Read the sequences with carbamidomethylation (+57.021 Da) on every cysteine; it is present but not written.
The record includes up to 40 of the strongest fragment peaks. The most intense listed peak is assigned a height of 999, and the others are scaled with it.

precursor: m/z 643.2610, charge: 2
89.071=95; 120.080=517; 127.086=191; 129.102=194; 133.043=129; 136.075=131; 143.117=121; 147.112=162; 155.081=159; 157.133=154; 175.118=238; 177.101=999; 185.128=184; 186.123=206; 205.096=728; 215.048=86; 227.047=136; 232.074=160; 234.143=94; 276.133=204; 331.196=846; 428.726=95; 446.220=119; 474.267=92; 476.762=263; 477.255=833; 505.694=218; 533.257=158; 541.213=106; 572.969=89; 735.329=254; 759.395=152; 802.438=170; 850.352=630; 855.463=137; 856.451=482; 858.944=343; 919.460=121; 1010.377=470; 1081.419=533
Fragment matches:
mz,ion
120.080,Imm-F
129.102,y1-H2O
133.043,Imm-C(cam)
147.112,y1
177.101,a2
205.096,b2
232.074,internal AC
234.143,y2
276.133,b3
331.196,y3
446.220,y4
505.694,y8^2
533.257,y5
541.213,y9^2
735.329,y6
850.352,y7
1010.377,y8
1081.419,y9
Best match: GFACDW(ox)SDPSK, fairly confident, 90%
Chemical formula: C55H76N14O20S; Monoisotopic mass: 1284.5081 Da; Share of listed intensity explained: 59%; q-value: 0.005; Observed mass: 1284.507 Da; Residues whose order the peaks leave open: G1-F2

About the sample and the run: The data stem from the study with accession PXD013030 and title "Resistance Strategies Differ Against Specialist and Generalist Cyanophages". Sample details: organism: Synechococcus; treatment: cyanophage infection. Digestion protease: trypsin. Fragmentation: HCD; instrument: Q Exactive.